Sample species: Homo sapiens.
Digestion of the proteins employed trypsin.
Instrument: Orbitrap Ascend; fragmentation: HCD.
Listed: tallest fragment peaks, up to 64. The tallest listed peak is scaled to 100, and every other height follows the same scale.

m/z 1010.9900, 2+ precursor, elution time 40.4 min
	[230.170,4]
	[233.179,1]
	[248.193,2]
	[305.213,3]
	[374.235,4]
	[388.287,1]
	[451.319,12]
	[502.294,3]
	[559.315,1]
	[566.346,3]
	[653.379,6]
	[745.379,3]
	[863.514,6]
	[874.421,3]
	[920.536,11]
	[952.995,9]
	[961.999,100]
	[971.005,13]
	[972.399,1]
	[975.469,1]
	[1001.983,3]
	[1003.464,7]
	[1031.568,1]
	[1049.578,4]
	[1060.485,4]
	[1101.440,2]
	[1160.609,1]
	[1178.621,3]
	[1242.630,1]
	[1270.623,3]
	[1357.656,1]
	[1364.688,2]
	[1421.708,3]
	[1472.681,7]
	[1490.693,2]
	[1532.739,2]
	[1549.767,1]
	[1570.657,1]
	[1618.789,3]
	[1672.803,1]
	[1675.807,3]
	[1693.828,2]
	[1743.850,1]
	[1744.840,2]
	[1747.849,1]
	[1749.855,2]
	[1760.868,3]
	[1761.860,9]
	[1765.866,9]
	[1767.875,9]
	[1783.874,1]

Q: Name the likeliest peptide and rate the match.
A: (+304.21)-S(+79.97)QGGEEEGPLSDK(+304.21) - 99%

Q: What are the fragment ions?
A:
- 451.319: y1
- 566.346: y2
- 653.379: y3
- 863.514: y5
- 920.536: y6
- 1049.578: y7
- 1178.621: y8
- 1364.688: y10
- 1421.708: y11
- 1549.767: y12
- 972.399: b6
- 1101.440: b7
- 1570.657: b12
- 1031.568: y7-H2O
- 1160.609: y8-H2O
- 1532.739: y12-NH3
- 502.294: b2-H3PO4
- 559.315: b3-H3PO4
- 745.379: b5-H3PO4
- 874.421: b6-H3PO4
- 1003.464: b7-H3PO4
- 1060.485: b8-H3PO4
- 1270.623: b10-H3PO4
- 1357.656: b11-H3PO4
- 1472.681: b12-H3PO4
- 961.999: precursor-H3PO4^2
- 1001.983: precursor-H2O^2
- 305.213: intact tag

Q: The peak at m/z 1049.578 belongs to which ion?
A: m/z 1049.578, ion y7, the last 7 residues (EGPLSDK), charge 1+.

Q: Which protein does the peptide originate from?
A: Repressor of RNA polymerase III transcription MAF1 homolog (MAF1, Q9H063), residues 75 to 87.

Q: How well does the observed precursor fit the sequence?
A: The error is +0.4 ppm relative to the theoretical m/z of 1010.9896.